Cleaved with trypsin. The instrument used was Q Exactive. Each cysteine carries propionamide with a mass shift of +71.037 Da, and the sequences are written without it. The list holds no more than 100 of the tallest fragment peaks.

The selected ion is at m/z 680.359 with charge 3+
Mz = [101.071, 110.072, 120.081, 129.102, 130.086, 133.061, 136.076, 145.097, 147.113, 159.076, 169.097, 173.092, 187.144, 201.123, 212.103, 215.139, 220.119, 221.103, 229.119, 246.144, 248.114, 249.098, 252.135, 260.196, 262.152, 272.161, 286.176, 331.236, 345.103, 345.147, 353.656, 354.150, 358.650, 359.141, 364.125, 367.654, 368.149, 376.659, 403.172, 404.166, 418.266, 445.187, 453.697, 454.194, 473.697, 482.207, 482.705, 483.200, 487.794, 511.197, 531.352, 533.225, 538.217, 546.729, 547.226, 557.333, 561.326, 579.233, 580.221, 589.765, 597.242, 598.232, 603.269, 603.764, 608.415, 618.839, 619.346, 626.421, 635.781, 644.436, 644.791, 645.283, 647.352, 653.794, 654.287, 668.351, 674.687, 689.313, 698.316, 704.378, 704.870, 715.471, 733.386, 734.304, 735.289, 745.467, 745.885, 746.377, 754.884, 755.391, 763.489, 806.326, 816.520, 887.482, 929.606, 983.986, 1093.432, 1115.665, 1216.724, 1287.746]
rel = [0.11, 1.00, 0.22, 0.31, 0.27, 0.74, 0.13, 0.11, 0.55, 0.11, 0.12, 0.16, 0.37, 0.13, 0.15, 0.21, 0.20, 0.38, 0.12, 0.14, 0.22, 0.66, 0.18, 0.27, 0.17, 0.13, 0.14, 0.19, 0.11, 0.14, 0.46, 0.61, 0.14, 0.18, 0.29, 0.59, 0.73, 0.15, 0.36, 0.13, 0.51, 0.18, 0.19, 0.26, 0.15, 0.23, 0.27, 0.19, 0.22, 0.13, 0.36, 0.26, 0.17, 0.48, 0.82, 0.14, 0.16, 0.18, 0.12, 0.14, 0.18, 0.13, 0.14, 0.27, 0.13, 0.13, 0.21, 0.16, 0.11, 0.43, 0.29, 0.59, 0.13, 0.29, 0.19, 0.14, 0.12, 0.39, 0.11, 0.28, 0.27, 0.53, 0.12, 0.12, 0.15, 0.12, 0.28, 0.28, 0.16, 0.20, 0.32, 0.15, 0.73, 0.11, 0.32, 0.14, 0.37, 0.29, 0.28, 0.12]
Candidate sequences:
- QHDFSHATGELTALLSAIK | 99%
Modifications: none; Cleavages seen: 13 of 18; Order taken from the database: Q1-H2, D3-H6, G9-E10
Interpreted peaks: 101.07 [a(1)], 110.07 [imm. H], 120.08 [imm. F], 129.10 [y(1)-H2O], 130.09 [y(1)-NH3], 145.10 [int(AT-CO)], 147.11 [y(1)], 159.08 [int(TG)], 173.09 [int(AT)], 187.14 [int(LT-CO)], 201.12 [y(4)-NH3(2+)], 215.14 [int(LT)], 248.11 [b(2)-H2O], 249.10 [b(2)-NH3], 260.20 [y(2)], 272.16 [int(LSA)], 286.18 [int(LTA)], 331.24 [y(3)], 364.13 [b(3)-NH3], 367.65 [b(6)-H2O(2+)], 368.15 [b(6)-NH3(2+)], 376.66 [b(6)(2+)], 403.17 [b(7)-H2O(2+)], 418.27 [y(4)], 453.70 [b(8)-H2O(2+)], 454.19 [b(8)-NH3(2+)], 482.21 [b(9)-H2O(2+)], 482.71 [b(9)-NH3(2+)], 511.20 [b(4)-NH3], 531.35 [y(5)], 546.73 [b(10)-H2O(2+)], 547.23 [b(10)-NH3(2+)], 597.24 [b(5)-H2O], 598.23 [b(5)-NH3], 603.27 [b(11)-H2O(2+)], 603.76 [b(11)-NH3(2+)], 626.42 [y(6)-H2O], 644.44 [y(6)], 653.79 [b(12)-H2O(2+)], 654.29 [b(12)-NH3(2+)], 674.69 [parent-NH3(3+)], 689.31 [b(13)-H2O(2+)], 698.32 [b(13)(2+)], 715.47 [y(7)], 734.30 [b(6)-H2O], 735.29 [b(6)-NH3], 806.33 [b(7)-NH3], 816.52 [y(8)], 887.48 [y(17)(2+)], 929.61 [y(9)], 1093.43 [b(10)-NH3], 1115.67 [y(11)], 1216.72 [y(12)], 1287.75 [y(13)]